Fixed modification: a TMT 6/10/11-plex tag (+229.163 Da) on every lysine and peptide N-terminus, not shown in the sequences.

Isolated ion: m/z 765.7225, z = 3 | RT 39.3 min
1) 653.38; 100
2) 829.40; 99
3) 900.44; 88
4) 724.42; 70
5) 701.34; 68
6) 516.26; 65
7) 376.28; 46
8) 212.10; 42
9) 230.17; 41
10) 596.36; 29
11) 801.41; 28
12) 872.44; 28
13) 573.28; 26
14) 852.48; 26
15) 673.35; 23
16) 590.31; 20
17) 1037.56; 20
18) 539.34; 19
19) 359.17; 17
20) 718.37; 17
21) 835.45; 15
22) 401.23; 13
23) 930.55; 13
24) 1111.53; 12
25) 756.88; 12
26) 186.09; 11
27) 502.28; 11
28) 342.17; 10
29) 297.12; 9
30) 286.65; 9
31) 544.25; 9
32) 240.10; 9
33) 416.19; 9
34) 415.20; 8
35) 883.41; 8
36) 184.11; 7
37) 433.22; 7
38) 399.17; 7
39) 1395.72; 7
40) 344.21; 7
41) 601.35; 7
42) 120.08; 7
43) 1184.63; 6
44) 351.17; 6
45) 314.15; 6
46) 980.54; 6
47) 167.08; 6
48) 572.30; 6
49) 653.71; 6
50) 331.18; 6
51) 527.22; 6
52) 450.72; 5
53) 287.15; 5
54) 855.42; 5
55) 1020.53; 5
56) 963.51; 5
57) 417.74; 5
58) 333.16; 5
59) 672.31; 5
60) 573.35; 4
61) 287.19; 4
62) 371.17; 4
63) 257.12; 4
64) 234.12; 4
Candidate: GGGDGQQAPNFGQQAGGYK - very strong
Error: +0.5 ppm
Cleavages seen: 17 of 18
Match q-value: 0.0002
Residues whose order the peaks leave open: P9-N10
Marked peaks:
imm. F: 120.08
int PN-CO: 184.11
int GQ: 186.09
int PN: 212.10
intact tag: 230.17
int QQ: 257.12
b1: 287.19
int GQQ: 314.15
int FGQ: 333.16
b2: 344.21
int PNF: 359.17
y1: 376.28
b3: 401.23
int PNFG: 416.19
b4: 516.26
y2: 539.34
int PNFGQ: 544.25
b5: 573.28
y3: 596.36
y4: 653.38
int PNFGQQ: 672.31
a6: 673.35
b6: 701.34
y5: 724.42
a7: 801.41
b7: 829.40
y6-NH3: 835.45
y6: 852.48
a8: 872.44
b8-NH3: 883.41
b8: 900.44
y7-NH3: 963.51
y7: 980.54
y8-NH3: 1020.53
y8: 1037.56
b10: 1111.53
y9: 1184.63
y11: 1395.72

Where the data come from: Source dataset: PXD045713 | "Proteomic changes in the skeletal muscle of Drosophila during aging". The specimen is from Drosophila melanogaster. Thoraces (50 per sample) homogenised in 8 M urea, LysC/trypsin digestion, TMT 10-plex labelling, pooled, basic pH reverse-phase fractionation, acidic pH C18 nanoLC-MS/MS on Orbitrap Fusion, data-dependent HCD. The sample: run type: fraction series; strain: w1118; material: thorax (skeletal muscle), male; mixed conditions: age 1 week and 8 weeks; fraction: 14. The enzyme used for digestion was trypsin. Instrument used: Orbitrap Fusion. Fragmentation used: HCD.